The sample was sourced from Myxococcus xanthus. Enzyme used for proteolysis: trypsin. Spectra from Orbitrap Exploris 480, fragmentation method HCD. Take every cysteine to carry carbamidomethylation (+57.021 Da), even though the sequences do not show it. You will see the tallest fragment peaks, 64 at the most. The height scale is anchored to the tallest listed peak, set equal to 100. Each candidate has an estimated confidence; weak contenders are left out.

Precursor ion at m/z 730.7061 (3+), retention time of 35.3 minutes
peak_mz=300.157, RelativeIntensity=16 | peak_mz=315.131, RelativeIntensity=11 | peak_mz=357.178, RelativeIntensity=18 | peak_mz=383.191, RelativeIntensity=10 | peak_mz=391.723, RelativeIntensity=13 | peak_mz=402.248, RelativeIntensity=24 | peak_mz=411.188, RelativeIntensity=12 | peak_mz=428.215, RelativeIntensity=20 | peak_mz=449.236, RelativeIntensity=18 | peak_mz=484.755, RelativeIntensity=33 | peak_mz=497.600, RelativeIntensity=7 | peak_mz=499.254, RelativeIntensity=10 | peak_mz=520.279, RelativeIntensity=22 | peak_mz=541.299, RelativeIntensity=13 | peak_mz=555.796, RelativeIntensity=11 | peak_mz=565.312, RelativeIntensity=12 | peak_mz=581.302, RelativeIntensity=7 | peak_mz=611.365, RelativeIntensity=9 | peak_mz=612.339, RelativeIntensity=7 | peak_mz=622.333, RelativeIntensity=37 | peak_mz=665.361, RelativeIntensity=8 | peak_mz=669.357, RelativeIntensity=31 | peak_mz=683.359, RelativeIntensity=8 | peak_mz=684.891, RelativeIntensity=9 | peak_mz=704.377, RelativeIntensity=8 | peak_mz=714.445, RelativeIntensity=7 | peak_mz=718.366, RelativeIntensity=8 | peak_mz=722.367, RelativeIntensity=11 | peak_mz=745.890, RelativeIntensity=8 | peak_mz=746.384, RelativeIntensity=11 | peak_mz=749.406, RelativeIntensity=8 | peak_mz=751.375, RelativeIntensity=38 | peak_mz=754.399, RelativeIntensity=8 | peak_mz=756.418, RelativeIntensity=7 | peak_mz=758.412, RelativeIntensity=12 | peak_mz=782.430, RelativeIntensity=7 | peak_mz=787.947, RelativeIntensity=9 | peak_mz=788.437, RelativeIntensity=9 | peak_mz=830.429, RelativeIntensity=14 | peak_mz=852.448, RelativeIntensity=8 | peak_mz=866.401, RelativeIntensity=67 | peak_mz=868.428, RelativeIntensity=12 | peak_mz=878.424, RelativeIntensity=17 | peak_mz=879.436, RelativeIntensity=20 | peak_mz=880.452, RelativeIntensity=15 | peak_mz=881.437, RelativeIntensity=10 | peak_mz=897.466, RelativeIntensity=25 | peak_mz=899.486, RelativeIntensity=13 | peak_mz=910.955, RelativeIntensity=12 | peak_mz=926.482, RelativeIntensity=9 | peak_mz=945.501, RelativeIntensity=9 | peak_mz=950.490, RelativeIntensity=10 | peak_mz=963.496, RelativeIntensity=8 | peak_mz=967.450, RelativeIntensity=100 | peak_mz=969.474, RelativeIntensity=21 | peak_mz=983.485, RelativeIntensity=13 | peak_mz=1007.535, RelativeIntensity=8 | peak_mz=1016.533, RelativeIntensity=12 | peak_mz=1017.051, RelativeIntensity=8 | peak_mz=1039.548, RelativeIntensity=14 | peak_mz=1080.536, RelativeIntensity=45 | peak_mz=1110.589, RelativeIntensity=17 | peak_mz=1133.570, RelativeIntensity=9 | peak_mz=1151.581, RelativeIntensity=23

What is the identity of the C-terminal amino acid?
Residue: arginine (R).

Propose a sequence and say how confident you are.
QDALLGALDAAALTDEGYGVAR
Est. probability: 0.99

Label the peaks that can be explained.
300.16: int DAL; 315.13: b3; 357.18: int GALD; 402.25: y4; 411.19: b4-NH3; 428.22: b4; 541.30: b5; 565.31: y5; 622.33: y6; 669.36: b7; 751.38: y7; 866.40: y8; 897.47: b9; 950.49: b10-H2O; 967.45: y9; 1039.55: b11; 1080.54: y10; 1110.59: b12; 1133.57: y11-H2O; 1151.58: y11

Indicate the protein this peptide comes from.
Uncharacterized protein (BHS09_03765, A0AAE6G7J3), residues 148 to 169; it is shared, with other genes numbering 1.